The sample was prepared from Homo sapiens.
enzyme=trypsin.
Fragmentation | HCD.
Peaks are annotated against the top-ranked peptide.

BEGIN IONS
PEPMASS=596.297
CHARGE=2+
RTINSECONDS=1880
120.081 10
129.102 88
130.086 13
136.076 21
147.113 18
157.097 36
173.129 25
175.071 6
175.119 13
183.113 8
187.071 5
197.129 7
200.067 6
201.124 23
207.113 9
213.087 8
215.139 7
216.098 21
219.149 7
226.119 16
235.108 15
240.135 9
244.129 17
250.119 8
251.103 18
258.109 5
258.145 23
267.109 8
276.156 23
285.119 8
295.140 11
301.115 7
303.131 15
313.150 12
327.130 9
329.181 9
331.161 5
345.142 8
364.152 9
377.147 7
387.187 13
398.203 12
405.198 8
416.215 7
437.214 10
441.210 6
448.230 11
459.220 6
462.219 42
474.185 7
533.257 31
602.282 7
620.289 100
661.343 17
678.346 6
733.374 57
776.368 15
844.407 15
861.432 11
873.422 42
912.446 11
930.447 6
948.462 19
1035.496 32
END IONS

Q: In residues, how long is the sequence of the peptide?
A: Residues: 11.

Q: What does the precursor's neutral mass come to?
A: The calculation (m/z − 1.00728) × 2 returns 1190.579 Da.

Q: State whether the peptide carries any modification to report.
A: Yes, it bears carbamylation on the N-terminus.

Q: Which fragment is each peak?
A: 147.11 -> y(1), 276.16 -> y(2), 405.20 -> y(3), 462.22 -> y(4), 533.26 -> y(5), 620.29 -> y(6), 733.37 -> y(7), 861.43 -> y(8), 948.46 -> y(9), 1035.50 -> y(10), 157.10 -> b(1), 244.13 -> b(2), 331.16 -> b(3), 459.22 -> b(4), 130.09 -> y(1)-NH3, 258.15 -> y(2)-H2O, 387.19 -> y(3)-H2O, 602.28 -> y(6)-H2O, 844.41 -> y(8)-NH3, 930.45 -> y(9)-H2O, 226.12 -> b(2)-H2O, 313.15 -> b(3)-H2O, 441.21 -> b(4)-H2O, 129.10 -> a(1), 173.13 -> internal-IS-CO, 175.07 -> internal-SS, 183.11 -> internal-IS-H2O, 187.07 -> internal-GE, 201.12 -> internal-IS, 216.10 -> internal-SQ, 258.11 -> internal-AGE, 285.12 -> internal-SSQ-H2O, 303.13 -> internal-SSQ, 329.18 -> internal-SQI, 345.14 -> internal-SAGE, 416.22 -> internal-SSQI

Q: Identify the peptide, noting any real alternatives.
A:
1) [Carbamyl]-LSSQISAGEEK	secure, 99%

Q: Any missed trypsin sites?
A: Zero.